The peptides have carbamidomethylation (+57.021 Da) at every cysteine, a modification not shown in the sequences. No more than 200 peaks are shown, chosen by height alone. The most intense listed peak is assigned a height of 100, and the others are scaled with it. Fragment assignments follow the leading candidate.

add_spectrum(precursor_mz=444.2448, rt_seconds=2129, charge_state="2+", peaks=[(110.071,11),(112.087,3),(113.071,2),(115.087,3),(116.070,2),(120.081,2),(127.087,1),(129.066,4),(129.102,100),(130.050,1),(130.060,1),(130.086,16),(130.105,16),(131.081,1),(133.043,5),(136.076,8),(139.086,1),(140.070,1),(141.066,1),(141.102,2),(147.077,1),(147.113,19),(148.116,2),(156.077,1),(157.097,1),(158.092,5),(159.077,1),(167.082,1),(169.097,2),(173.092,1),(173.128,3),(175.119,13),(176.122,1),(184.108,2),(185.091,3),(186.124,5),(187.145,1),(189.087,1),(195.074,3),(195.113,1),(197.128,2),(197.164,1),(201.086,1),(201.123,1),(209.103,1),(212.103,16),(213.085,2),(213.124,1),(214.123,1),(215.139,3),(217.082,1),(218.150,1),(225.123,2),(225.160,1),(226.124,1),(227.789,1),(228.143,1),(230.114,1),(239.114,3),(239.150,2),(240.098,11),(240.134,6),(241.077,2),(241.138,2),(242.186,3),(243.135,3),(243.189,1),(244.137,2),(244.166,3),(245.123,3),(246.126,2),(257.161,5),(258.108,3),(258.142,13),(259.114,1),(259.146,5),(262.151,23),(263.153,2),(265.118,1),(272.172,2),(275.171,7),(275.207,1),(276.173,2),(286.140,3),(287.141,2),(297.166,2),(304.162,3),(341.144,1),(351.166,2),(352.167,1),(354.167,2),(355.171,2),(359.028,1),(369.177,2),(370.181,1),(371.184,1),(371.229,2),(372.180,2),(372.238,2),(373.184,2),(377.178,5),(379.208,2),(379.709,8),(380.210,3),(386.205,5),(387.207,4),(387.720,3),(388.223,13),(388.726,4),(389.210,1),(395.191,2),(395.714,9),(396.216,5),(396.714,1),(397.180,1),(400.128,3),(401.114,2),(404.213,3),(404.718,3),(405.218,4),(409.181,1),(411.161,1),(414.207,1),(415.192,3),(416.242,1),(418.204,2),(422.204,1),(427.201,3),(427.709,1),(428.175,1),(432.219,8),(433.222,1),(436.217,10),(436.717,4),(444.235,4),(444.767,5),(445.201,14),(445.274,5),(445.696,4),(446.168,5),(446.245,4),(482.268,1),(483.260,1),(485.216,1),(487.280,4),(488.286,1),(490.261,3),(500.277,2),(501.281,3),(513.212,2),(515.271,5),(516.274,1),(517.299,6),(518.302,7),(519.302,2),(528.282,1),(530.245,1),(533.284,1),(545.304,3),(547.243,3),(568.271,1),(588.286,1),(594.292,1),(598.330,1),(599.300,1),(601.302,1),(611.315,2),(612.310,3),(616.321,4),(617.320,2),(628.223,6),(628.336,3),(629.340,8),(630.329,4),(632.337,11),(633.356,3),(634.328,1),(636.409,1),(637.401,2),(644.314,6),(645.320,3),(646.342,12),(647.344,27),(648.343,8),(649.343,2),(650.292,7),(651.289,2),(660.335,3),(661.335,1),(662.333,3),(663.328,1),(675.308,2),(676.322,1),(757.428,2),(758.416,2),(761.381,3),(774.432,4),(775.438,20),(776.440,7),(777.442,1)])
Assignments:
147.113  y1
275.171  y2
517.299  y4
646.342  y5
129.102  y1-H2O
130.086  y1-NH3
257.161  y2-H2O
258.142  y2-NH3
371.229  y3-NH3
500.277  y4-NH3
628.336  y5-H2O
225.123  b2-NH3
354.167  b3-NH3
148.116  y1 iso1
259.146  y2-NH3 iso1
276.173  y2 iso1
Top candidate: QLEEIQK
Match confidence: likely
Measured neutral mass: 886.475 Da

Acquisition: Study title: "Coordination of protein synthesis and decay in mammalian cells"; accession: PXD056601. The biological source of the sample is Mus musculus. Peptides were generated by digestion with trypsin. MS/MS on Orbitrap Exploris 480, fragmentation by HCD.